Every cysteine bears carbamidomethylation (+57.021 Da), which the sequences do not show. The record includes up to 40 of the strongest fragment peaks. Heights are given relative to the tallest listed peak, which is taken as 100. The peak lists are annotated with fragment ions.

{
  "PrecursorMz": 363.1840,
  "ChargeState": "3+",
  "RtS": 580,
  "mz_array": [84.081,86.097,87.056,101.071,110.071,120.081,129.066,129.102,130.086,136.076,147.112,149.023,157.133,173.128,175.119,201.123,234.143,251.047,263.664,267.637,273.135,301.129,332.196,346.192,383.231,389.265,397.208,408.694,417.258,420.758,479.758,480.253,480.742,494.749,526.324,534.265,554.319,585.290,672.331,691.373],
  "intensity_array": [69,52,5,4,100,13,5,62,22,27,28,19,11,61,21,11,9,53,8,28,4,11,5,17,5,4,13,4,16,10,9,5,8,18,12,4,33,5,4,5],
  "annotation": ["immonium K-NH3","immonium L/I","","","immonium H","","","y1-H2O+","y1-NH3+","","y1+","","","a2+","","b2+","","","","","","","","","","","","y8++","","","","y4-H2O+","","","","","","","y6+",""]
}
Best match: SLAGSSSN(deam)HVK
Match confidence: fairly confident
PTMs: deamidation on N8; Elemental formula: C44H74N14O18; Calculated monoisotopic mass: 1086.5306 Da; Precursor mass error: -0.4 ppm; Matched intensity: 52%; Protein match: Fructose-bisphosphate aldolase (100118253, A0A7M7Q3V4); Taxon: Nasonia vitripennis; Neutral mass: 1086.530 Da; Order not shown by the fragments: S1-L2, G4-S5, S6-V10

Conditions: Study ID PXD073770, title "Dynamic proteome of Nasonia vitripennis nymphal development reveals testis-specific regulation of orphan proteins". This sample is of Nasonia vitripennis origin. The protease here was trypsin. Acquisition instrument: Q Exactive HF.